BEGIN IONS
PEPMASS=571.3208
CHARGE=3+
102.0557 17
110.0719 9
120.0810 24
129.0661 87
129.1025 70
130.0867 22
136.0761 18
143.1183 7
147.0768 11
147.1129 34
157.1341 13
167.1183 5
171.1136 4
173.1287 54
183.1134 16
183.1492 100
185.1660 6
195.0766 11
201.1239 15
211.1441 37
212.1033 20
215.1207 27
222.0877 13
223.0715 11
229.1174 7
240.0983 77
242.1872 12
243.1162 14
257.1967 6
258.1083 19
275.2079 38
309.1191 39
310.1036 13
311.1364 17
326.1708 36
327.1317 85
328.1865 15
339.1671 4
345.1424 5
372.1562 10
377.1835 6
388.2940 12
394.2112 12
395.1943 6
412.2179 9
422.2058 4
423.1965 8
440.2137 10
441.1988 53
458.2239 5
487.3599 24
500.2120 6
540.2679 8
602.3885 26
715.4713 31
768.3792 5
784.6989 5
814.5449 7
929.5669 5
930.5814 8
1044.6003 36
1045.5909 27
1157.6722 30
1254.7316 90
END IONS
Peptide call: EQSLPLDDVLDVLKK
Certainty: 99%
Formula: C76H130N18O26 | Error: +0.1 ppm | Matched intensity: 69% | Bond coverage: 13 of 14 | From protein: Histidine biosynthesis bifunctional protein HisIE (hisI, O34912) | Residues: 188-202 | Neutral mass: 1710.941 Da | Residues whose order the peaks leave open: E1-Q2
Fragment assignments: 183.1492 (int. LP-CO) | 1254.7316 (y11+) | 327.1317 (b3-H2O+) | 240.0983 (b2-H2O+) | 129.1025 (y1-H2O+) | 173.1287 (int. SL-CO) | 441.1988 (b4-NH3+) | 275.2079 (y2+) | 211.1441 (int. LP) | 326.1708 (int. PLD) | 1044.6003 (y9+) | 147.1129 (y1+) | 715.4713 (y6+) | 1157.6722 (y10+) | 602.3885 (y5+) | 487.3599 (y4+) | 130.0867 (y1-NH3+) | 258.1083 (b2+) | 102.0557 (a1+) | 183.1134 (int. SL-H2O) | 328.1865 (int. DVL) | 201.1239 (int. SL) | 388.2940 (y3+) | 242.1872 (int. LK) | 440.2137 (b4-H2O+) | 540.2679 (int. PLDDV) | 229.1174 (int. LD) | 814.5449 (y7+) | 257.1967 (y2-H2O+) | 458.2239 (b4+) | 929.5669 (y8+) | 345.1424 (b3+)

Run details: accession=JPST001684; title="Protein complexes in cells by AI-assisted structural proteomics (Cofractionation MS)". The specimen is from Bacillus subtilis subsp. subtilis str. 168. The enzyme used for digestion was trypsin. Instrument | Q Exactive.